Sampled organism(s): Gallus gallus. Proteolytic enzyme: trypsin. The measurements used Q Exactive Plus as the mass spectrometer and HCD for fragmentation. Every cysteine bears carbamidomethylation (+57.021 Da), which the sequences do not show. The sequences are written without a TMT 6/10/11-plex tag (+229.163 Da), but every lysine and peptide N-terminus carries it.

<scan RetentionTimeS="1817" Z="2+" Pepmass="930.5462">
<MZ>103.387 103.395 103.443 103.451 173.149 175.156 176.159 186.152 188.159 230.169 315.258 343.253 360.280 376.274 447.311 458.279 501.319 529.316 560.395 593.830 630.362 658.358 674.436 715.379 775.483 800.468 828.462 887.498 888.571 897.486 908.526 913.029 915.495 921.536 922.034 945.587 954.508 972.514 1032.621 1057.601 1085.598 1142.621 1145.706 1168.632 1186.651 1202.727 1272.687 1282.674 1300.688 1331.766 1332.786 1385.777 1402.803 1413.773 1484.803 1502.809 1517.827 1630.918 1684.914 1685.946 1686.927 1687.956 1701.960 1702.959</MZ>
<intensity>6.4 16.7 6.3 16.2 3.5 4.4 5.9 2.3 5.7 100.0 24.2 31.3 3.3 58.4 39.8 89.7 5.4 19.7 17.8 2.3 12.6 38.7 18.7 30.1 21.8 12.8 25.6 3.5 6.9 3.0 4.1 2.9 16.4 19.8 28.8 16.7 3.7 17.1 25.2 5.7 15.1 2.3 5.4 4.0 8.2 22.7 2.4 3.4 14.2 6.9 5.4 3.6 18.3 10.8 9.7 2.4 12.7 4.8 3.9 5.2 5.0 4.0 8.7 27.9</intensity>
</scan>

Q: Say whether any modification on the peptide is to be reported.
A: Modifications to report: none.

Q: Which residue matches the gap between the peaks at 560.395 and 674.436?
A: They sit 114.041 apart, and that matches asparagine (N) (residue mass 114.043).

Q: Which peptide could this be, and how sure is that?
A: IDAEGLSGLTNLAK
Chance of being right: 99%

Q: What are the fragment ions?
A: 230.169 is tag ion; 315.258 is a1; 343.253 is b1; 376.274 is y1; 447.311 is y2; 458.279 is b2; 501.319 is a3; 529.316 is b3; 560.395 is y3; 630.362 is a4; 658.358 is b4; 674.436 is y4; 715.379 is b5; 775.483 is y5; 800.468 is a6; 828.462 is b6; 887.498 is a7; 888.571 is y6; 897.486 is b7-H2O; 915.495 is b7; 921.536 is precursor-H2O++; 922.034 is precursor-NH3++; 945.587 is y7; 954.508 is b8-H2O; 972.514 is b8; 1032.621 is y8; 1057.601 is a9; 1085.598 is b9; 1145.706 is y9; 1168.632 is b10-H2O; 1186.651 is b10; 1202.727 is y10; 1272.687 is a11; 1282.674 is b11-H2O; 1300.688 is b11; 1331.766 is y11; 1385.777 is y12-NH3; 1402.803 is y12; 1413.773 is b12; 1484.803 is b13; 1517.827 is y13

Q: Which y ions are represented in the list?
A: y1, y2, y3, y4, y5, y6, y7, y8, y9, y10, y11, y12 and y13.

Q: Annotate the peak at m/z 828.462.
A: Peak at m/z 828.462, assigned b6: the first 6 residues (IDAEGL), charge 1+.

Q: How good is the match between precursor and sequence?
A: Computed m/z 930.5458, giving +0.5 ppm error.

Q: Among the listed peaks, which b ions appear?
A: b1, b2, b3, b4, b5, b6, b7, b8, b9, b10, b11, b12 and b13.